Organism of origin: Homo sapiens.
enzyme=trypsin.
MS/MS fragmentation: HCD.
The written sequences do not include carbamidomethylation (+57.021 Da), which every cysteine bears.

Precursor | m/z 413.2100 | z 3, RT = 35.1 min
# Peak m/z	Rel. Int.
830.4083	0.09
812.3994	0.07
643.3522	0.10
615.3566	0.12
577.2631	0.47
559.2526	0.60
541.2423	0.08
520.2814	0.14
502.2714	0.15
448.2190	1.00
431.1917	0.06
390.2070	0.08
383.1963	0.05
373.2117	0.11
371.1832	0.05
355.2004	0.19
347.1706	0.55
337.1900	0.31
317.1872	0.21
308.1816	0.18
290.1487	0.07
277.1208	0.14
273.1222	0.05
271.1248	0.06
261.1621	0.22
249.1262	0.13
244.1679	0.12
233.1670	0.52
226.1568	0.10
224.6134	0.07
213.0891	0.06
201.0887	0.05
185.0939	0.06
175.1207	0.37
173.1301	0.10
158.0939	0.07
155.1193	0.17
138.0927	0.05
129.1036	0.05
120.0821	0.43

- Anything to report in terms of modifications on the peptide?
  No, nothing to report.

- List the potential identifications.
  LFEASIETGDR (confidence 99%)

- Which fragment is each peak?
  175.1207 = y1; 290.1487 = y2; 347.1706 = y3; 448.2190 = y4; 224.6134 = y4²⁺; 577.2631 = y5; 261.1621 = b2; 390.2070 = b3; 158.0939 = y1-NH3; 273.1222 = y2-NH3; 431.1917 = y4-NH3; 559.2526 = y5-H2O; 830.4083 = y8-H2O; 643.3522 = b6-H2O; 233.1670 = a2; 201.0887 = EA internal; 249.1262 = FE-CO internal; 277.1208 = FE internal; 120.0821 = F immonium

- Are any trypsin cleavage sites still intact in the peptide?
  Missed sites: 0.

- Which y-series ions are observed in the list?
  y1, y2, y3, y4 and y5.